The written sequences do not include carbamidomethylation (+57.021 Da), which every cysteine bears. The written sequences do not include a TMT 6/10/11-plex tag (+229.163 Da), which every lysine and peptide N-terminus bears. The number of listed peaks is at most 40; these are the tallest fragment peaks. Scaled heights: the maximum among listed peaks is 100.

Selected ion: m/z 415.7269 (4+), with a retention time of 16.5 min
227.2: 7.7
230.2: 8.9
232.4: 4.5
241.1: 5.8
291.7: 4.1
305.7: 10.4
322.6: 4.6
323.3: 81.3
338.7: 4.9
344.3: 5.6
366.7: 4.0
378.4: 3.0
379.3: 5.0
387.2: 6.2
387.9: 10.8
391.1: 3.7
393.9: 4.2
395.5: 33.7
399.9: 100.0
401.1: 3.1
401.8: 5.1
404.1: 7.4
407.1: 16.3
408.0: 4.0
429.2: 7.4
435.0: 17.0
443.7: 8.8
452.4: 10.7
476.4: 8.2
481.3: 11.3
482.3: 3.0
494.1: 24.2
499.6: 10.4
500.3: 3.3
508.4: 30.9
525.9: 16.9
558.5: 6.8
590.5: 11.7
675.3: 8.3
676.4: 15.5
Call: NHEM[Oxidation]EEIRK (0.99)
Modified residues: oxidation on M4
Cleavages seen: 6 of 8
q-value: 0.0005
Precursor neutral mass: 1658.878 Da
Order taken from the database: I7-K9
Marked peaks:
227.2: 7.7 = ?
230.2: 8.9 = ?
232.4: 4.5 = ?
241.1: 5.8 = ?
291.7: 4.1 = ?
305.7: 10.4 = b3++
322.6: 4.6 = ?
323.3: 81.3 = y3++
338.7: 4.9 = ?
344.3: 5.6 = b1
366.7: 4.0 = ?
378.4: 3.0 = ?
379.3: 5.0 = ?
387.2: 6.2 = ?
387.9: 10.8 = y4++
391.1: 3.7 = ?
393.9: 4.2 = ?
395.5: 33.7 = ?
399.9: 100.0 = ?
401.1: 3.1 = ?
401.8: 5.1 = ?
404.1: 7.4 = ?
407.1: 16.3 = ?
408.0: 4.0 = ?
429.2: 7.4 = ?
435.0: 17.0 = ?
443.7: 8.8 = ?
452.4: 10.7 = y5++
476.4: 8.2 = ?
481.3: 11.3 = b2
482.3: 3.0 = b2 13C
494.1: 24.2 = ?
499.6: 10.4 = ?
500.3: 3.3 = ?
508.4: 30.9 = b6++
525.9: 16.9 = y6++
558.5: 6.8 = ?
590.5: 11.7 = y7++
675.3: 8.3 = ?
676.4: 15.5 = ?

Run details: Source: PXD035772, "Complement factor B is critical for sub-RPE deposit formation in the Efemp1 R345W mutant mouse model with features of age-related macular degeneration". Species sampled: Mus musculus. Whole eyes minus lens; reduction, alkylation, ethanol-chloroform precipitation, trypsin digestion, TMT11 labelling, pooled, high-pH reversed-phase fractionation into 12 fractions, SPS-MS3 on Orbitrap Fusion Lumos. The digest was prepared with trypsin. Spectra were recorded on Orbitrap Fusion Lumos using CID fragmentation. MS2 resolution: low (0.5 m/z tolerance).